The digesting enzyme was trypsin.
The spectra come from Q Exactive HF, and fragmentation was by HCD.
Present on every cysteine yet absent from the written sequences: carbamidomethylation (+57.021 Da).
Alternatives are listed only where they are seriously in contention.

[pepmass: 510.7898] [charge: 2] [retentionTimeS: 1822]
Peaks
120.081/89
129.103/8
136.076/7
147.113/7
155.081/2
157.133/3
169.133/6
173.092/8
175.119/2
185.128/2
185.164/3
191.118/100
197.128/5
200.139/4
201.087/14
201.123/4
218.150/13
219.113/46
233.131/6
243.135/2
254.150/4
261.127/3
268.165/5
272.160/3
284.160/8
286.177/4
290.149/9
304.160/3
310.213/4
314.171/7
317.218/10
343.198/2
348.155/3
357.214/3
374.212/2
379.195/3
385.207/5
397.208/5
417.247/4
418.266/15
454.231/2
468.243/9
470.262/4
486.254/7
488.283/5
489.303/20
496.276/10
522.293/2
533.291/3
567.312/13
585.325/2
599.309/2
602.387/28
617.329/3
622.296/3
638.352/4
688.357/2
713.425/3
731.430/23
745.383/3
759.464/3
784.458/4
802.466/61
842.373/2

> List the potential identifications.
AFAELATVAK
How sure: 99%

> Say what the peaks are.
Imm-F = 120.081, y1-H2O = 129.103, y1 = 147.113, internal AT-H2O = 155.081, internal LA-CO = 157.133, internal AT = 173.092, internal LA = 185.128, a2 = 191.118, y2-H2O = 200.139, internal AE = 201.087, y2-NH3 = 201.123, y2 = 218.150, b2 = 219.113, internal EL = 243.135, internal ATV-H2O = 254.150, internal LAT-H2O = 268.165, internal ATV = 272.160, internal LAT = 286.177, b3 = 290.149, internal AEL = 314.171, y3 = 317.218, internal ATVA = 343.198, internal FAE = 348.155, y7-H2O++ = 357.214, internal AELA = 385.207, y4 = 418.266, y5 = 489.303, y6 = 602.387, y7-H2O = 713.425, y7 = 731.430, y8-H2O = 784.458, y8 = 802.466

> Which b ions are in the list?
b2 and b3.

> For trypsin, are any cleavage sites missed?
None.

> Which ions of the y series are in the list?
y1, y2, y3, y4, y5, y6, y7 and y8.

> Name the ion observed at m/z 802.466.
For m/z 802.466, the assignment is y8: the last 8 residues (AELATVAK), charge 1+.